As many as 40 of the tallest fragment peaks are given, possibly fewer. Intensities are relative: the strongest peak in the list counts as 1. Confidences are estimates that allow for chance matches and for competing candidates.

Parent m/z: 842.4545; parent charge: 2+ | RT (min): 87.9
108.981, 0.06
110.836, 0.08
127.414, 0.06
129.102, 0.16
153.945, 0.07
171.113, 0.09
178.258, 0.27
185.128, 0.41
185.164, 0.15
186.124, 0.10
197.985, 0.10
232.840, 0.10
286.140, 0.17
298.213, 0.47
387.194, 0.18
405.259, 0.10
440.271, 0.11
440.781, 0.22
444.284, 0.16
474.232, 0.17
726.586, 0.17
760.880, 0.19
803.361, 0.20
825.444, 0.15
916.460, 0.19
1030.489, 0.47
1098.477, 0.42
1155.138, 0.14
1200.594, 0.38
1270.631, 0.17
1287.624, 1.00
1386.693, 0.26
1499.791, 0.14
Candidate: IALVSGLNLNNTSPDR (99%)
Elemental formula: C71H122N22O25; Precursor mass error: -0.4 ppm; Bonds covered: 8 of 15; Observed mass: 1682.894 Da
Peak assignments: internal-GL at 171.113, b2+ at 185.128, internal-TSP at 286.140, b3+ at 298.213, y3+ at 387.194, y4+ at 474.232, y7+ at 803.361, y9+ at 1030.489, y11+ at 1200.594, y12+ at 1287.624, y13+ at 1386.693, y14+ at 1499.791

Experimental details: The protease used was trypsin. Dissociation method: HCD.